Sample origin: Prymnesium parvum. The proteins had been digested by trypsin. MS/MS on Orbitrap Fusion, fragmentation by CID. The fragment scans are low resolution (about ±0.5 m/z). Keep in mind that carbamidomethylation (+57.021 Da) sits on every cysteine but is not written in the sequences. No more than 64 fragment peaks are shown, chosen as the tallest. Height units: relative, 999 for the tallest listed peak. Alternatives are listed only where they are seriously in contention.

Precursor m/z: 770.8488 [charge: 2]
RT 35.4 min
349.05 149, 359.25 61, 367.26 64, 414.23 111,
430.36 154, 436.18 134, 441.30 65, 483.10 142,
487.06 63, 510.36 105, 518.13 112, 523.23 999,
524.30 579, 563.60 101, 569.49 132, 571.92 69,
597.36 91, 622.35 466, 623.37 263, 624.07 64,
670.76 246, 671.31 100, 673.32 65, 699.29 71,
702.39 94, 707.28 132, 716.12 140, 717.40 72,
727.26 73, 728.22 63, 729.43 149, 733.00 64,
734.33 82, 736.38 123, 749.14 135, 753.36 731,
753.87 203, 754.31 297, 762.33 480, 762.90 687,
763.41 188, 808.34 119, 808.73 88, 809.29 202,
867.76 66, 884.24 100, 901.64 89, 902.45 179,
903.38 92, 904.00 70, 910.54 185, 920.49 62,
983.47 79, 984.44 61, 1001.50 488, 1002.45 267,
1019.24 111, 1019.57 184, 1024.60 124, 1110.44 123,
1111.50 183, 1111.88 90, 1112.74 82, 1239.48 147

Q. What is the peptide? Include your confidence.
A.
1. SNTQSNTWVSSSSR (99%)

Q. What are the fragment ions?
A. 349.05 (y3), 436.18 (y4), 523.23 (y5), 622.35 (y6), 808.34 (y7), 1110.44 (y10), 727.26 (y13++), 518.13 (b5), 414.23 (b4-NH3), 902.45 (b8-NH3), 1001.50 (b9-NH3), 903.38 (b8-NH3 isotope), 1002.45 (b9-NH3 isotope)

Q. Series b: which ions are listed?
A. b5.

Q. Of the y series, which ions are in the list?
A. y3, y4, y5, y6, y7, y10 and y13.